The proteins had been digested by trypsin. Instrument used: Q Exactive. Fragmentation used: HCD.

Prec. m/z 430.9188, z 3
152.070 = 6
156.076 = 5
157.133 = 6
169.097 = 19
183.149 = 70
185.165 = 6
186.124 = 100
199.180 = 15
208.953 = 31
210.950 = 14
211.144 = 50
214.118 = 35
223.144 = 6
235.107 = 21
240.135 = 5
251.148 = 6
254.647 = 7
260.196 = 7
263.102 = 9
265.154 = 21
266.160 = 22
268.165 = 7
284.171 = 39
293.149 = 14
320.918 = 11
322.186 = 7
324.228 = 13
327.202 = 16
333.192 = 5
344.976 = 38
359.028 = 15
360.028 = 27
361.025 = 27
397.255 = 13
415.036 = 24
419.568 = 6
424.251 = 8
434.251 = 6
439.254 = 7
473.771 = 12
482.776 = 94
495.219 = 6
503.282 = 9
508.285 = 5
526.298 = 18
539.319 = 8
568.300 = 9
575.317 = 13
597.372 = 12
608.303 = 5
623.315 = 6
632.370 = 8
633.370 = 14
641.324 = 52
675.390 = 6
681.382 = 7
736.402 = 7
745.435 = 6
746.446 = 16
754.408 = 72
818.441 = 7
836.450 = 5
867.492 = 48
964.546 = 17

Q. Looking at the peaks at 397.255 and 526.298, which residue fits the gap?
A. Observed difference: 129.043. Matching residue: glutamate (E). Residue mass: 129.043.

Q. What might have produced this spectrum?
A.
1. NVLPLIDEIHK | very strong

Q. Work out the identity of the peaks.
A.
  186.124 a2
  482.776 y8++
  754.408 y6
  183.149 int LP-CO
  641.324 y5
  211.144 int LP
  867.492 y7
  284.171 y2
  214.118 b2
  266.160 y2-H2O
  526.298 y4
  964.546 y8
  327.202 b3
  397.255 y3
  324.228 int LPL
  473.771 y8-H2O++
  568.300 int PLIDE
  539.319 y9++
  424.251 b4
  736.402 y6-H2O
  439.254 int PLID
  322.186 y8+++
  254.647 y4-H2O++
  681.382 int PLIDEI
  495.219 int DEIH
  251.148 int IH
  623.315 y5-H2O
  434.251 y7++
  508.285 y4-H2O